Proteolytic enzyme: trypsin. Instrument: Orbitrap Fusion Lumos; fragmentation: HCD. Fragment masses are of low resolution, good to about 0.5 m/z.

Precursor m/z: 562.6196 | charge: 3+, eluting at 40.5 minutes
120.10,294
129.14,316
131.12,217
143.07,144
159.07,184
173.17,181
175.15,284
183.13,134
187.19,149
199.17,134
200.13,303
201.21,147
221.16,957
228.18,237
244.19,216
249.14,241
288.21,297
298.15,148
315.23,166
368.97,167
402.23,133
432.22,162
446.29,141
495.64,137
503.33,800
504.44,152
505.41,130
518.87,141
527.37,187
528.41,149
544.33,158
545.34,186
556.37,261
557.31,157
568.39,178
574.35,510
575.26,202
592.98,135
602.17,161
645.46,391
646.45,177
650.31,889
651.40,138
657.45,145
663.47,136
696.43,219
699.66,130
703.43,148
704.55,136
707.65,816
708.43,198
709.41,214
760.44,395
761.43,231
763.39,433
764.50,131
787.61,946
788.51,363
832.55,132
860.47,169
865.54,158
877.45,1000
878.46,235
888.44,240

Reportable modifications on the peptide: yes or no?
No.

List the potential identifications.
#1 VQADLLSAQDAAGAAER | confident

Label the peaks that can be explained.
175.15 y1 +R
446.29 y4 +AAE
503.33 y5 +G
574.35 y6 +A
645.46 y7 +A
760.44 y8 +D
888.44 y9 +Q
228.18 b2 +VQ
527.37 b5 +ADL
556.37 y6-H2O
709.41 b7-H2O
200.13 a2
504.44 y5 iso1
575.26 y6 iso1
646.45 y7 iso1
761.43 y8 iso1

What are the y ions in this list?
y1, y4, y5, y6, y7, y8 and y9.

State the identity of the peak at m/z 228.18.
m/z 228.18, ion b2, the first 2 residues (VQ), charge 1+.